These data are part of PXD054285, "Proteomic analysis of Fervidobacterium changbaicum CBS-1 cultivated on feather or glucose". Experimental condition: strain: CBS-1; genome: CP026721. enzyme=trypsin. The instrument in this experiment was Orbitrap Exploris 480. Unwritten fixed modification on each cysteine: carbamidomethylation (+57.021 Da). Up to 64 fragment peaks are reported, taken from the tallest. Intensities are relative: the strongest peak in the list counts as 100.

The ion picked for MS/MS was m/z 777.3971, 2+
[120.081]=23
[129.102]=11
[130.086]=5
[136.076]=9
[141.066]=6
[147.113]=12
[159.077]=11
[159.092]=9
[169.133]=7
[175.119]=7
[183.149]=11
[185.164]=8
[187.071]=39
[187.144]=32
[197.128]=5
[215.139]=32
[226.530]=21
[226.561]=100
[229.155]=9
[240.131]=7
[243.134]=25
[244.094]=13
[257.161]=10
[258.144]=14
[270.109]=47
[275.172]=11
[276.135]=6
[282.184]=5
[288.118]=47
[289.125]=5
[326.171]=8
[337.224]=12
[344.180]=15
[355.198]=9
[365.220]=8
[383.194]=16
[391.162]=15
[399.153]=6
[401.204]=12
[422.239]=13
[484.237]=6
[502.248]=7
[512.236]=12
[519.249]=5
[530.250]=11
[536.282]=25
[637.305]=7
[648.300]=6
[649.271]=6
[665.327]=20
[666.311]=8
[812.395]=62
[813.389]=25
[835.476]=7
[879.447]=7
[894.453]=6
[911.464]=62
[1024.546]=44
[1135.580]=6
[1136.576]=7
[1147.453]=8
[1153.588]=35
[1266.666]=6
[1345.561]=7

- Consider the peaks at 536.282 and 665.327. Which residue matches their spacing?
  Peak-to-peak difference 129.045; matches glutamate (E), residue mass 129.043.

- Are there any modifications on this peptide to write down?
  Negative.

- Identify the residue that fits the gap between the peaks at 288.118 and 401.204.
  The two peaks differ by 113.086; this matches leucine or isoleucine (L/I), residue mass 113.084.

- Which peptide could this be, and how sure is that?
  GETLEIVFENFQK - 0.99

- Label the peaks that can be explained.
  120.081 immonium F | 129.102 y1-H2O | 130.086 y1-NH3 | 147.113 y1 | 159.077 a2 | 187.071 b2 | 187.144 TL-CO internal | 197.128 TL-H2O internal | 215.139 TL internal | 243.134 LE internal | 244.094 EN internal | 257.161 y2-H2O | 258.144 y2-NH3 | 270.109 b3-H2O | 275.172 y2 | 276.135 FQ internal | 288.118 b3 | 326.171 ETL-H2O internal | 344.180 ETL internal | 383.194 b4-H2O | 391.162 FEN internal | 401.204 b4 | 422.239 y3 | 502.248 a5 | 512.236 b5-H2O | 530.250 b5 | 536.282 y4 | 648.300 y5-NH3 | 665.327 y5 | 812.395 y6 | 911.464 y7 | 1024.546 y8 | 1135.580 y9-H2O | 1136.576 y9-H2O 13C | 1153.588 y9 | 1266.666 y10

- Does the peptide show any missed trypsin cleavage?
  The peptide contains none.

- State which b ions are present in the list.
  b2, b3, b4 and b5.

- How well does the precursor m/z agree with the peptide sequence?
  Theoretical m/z 777.3959; mass error +1.5 ppm.